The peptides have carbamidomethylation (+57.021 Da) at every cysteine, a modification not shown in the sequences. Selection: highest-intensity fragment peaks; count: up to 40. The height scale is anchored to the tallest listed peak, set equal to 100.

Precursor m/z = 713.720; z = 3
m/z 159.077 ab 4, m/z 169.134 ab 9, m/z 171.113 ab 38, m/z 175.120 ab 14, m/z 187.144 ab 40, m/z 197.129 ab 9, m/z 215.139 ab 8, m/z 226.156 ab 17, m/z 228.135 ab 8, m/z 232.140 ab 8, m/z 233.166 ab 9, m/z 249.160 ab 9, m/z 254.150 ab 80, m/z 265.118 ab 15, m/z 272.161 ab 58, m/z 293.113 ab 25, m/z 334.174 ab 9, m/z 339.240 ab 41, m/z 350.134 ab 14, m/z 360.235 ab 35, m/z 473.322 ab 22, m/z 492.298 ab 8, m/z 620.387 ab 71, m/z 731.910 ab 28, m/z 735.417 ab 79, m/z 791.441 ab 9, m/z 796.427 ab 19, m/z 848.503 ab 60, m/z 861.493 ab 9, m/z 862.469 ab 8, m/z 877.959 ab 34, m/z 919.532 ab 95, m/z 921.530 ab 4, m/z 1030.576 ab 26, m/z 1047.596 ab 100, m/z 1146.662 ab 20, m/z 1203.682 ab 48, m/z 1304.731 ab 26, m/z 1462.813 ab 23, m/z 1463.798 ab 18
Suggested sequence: IGTIYEGTTGVQALDFIGRK (0.99)
PTMs: none
Calculated mass: 2138.1372 Da
Share of listed intensity explained: 85%
Protein's organism: Leishmania mexicana
Order not fixed by the main ion series: I1-G2, G7-T8, G18-K20
Annotated peaks: y9 = 1047.596; y8 = 919.532; b3-H2O = 254.150; y6 = 735.417; y5 = 620.387; y7 = 848.503; b3 = 272.161; y11 = 1203.682; int TI-CO = 187.144; b2 = 171.113; y3 = 360.235; y16++ = 877.959; y14++ = 731.910; y9-NH3 = 1030.576; y12 = 1304.731; int YE = 293.113; y14 = 1462.813; y4 = 473.322; y10 = 1146.662; y15++ = 796.427; int YE-CO = 265.118; int YEG = 350.134; int TI-H2O = 197.129; int TI = 215.139; int VQ = 228.135; int GT = 159.077

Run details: The biological source of the sample is Leishmania mexicana MHOM/GT/2001/U1103. Calcium shock and shearing, sucrose gradient centrifugation, 1% octylglucoside soluble/insoluble split; SDS-PAGE lanes cut into eight gel slices, TCEP/iodoacetamide, PNGase F deglycosylation, trypsin digestion, C18 desalting; Ultimate 3000 RSLCnano coupled to Q Exactive Orbitrap. Conditions of this sample: run type: fraction series; time: promastigote stage; material: deflagellated cell bodies; extract: detergent-soluble (1% octylglucoside supernatant); fraction: gel slice 3. Enzyme: trypsin. Acquisition instrument: Q Exactive.